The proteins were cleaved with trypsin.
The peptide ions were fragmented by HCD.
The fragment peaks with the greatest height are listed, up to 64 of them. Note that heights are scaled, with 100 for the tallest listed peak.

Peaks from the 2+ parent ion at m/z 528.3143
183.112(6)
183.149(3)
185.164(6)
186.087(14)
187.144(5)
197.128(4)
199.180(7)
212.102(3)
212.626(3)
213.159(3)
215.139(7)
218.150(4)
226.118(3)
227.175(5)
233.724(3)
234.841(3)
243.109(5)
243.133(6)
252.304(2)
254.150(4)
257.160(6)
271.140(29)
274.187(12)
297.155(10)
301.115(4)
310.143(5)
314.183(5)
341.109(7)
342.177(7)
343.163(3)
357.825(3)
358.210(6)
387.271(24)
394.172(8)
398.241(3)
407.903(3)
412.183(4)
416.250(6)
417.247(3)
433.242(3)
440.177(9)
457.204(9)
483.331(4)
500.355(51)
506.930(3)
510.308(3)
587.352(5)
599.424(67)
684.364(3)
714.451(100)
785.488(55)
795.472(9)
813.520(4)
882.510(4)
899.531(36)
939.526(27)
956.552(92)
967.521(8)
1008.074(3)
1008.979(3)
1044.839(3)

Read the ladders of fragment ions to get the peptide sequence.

The precursor's neutral mass is 1054.614 Da, given m/z 528.3143 and charge 2+.

y series, C-terminal end first, starting from the mass of water plus a proton (19.018):
y2 274.187: +255.169 = a gap that fits R + V (order open)
y3 387.271: +113.084 = L/I
y4 500.355: +113.084 = L/I
y5 599.424: +99.069 = V
y6 714.451: +115.027 = D
y7 785.488: +71.037 = A
y8 899.531: +114.043 = N
y9 956.552: +57.021 = G
Delta (MH+ - last y): 99.07 = V

b-ion ladder, read starting at the N-terminus, from a single proton (1.007):
b? 271.140: +270.133 = a gap that fits N + R (order open)
b? 342.177: +71.037 = A
b? 457.204: +115.027 = D

Together the steps give VGNADVLL[255.169], with each open stretch written as its mass. L stands for leucine or isoleucine, which have the same mass.

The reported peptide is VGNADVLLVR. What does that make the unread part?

VR accounts for the 255.169 gap (calc. 255.170).
The whole peptide comes to 1054.613 Da, against 1054.614 measured.

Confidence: 99%
Ions assigned: y2+ = 274.187 | y3+ = 387.271 | y4+ = 500.355 | y5+ = 599.424 | y6+ = 714.451 | y7+ = 785.488 | y8+ = 899.531 | y9+ = 956.552 | b3+ = 271.140 | b4+ = 342.177 | b5+ = 457.204 | y2-NH3+ = 257.160 | y4-NH3+ = 483.331 | y8-NH3+ = 882.510 | y9-NH3+ = 939.526 | b5-NH3+ = 440.177 | a4+ = 314.183 | internal VL-CO = 185.164 | internal NA = 186.087 | internal LL-CO = 199.180 | internal VL = 213.159 | internal LL = 227.175 | internal GNA = 243.109 | internal NAD = 301.115